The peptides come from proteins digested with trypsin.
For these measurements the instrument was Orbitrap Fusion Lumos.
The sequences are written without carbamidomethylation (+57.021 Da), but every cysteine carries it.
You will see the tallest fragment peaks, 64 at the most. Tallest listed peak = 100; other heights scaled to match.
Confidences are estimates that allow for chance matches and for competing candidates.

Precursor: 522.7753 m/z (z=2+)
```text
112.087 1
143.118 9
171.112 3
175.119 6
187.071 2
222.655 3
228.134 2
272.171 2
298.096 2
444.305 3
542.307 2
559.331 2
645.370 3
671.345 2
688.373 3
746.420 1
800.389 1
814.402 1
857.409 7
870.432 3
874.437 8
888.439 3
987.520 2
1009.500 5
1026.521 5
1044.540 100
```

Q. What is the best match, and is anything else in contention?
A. GLGEEDIRR
Match confidence: 99%

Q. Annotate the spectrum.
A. immonium R-NH3 at 112.087, a2 at 143.118, b2 at 171.112, y1 at 175.119, b3 at 228.134, y3 at 444.305, y4-NH3 at 542.307, y4 at 559.331, y5-NH3 at 671.345, y5 at 688.373, y6-NH3 at 800.389, y7-NH3 at 857.409, b8 at 870.432, y7 at 874.437, y8 at 987.520, precursor at 1044.540

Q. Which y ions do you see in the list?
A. y1, y3, y4, y5, y7 and y8.

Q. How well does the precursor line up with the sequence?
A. Taking 522.7753 as the calculated m/z, the error equals +0.1 ppm.

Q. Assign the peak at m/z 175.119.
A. The peak at m/z 175.119 is the ion y1, which here means the last residue (R), charge 1+.